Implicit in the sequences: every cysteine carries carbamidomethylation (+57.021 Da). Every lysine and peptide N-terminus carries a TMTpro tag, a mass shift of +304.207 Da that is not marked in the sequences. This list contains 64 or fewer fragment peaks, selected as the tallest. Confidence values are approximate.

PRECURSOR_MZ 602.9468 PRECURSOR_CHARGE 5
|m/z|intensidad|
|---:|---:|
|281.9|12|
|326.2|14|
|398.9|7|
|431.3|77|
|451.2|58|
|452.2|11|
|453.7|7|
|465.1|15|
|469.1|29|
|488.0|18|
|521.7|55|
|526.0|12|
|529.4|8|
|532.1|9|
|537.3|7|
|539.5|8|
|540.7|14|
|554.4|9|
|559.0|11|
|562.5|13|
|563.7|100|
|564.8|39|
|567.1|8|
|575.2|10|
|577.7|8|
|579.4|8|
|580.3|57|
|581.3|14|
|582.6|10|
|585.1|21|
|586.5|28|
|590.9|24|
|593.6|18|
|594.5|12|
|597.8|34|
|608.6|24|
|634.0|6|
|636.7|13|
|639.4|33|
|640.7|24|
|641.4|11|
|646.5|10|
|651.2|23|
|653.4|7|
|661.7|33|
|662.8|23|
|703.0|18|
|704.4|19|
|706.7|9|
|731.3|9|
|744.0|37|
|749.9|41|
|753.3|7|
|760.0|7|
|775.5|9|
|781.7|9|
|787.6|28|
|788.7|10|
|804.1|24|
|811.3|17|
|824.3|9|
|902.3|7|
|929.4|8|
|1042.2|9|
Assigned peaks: 326.2 -> y3++, 451.2 -> y1, 452.2 -> y1 isotope, 532.1 -> b2, 580.3 -> y2, 581.3 -> y2 isotope, 597.8 -> b5++, 646.5 -> b6++, 651.2 -> y3, 661.7 -> y9++, 703.0 -> b7++, 731.3 -> b8++, 775.5 -> y11++, 804.1 -> y12++, 902.3 -> b11++
Interpretation: LNKDDPIGNINLAMEIAEK (99%)
Modifications: only the fixed ones | Molecular formula: C114[13C]21H227N27[15N]6O40S | Theoretical neutral mass: 3009.6990 Da | Bond coverage: 10 of 18 | Protein match: Alpha-actinin-2 (ACTN2, P35609) | Measured neutral mass: 3009.698 Da | Order taken from the database: L1-N2, K3-D5, N9-I10, L12-I16

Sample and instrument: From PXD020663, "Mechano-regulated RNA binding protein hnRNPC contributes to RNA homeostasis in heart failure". Taxon: Homo sapiens. Peptides were generated by digestion with trypsin. Recorded with CID fragmentation (instrument: Orbitrap Fusion Lumos). Fragment tolerance: 0.5 m/z.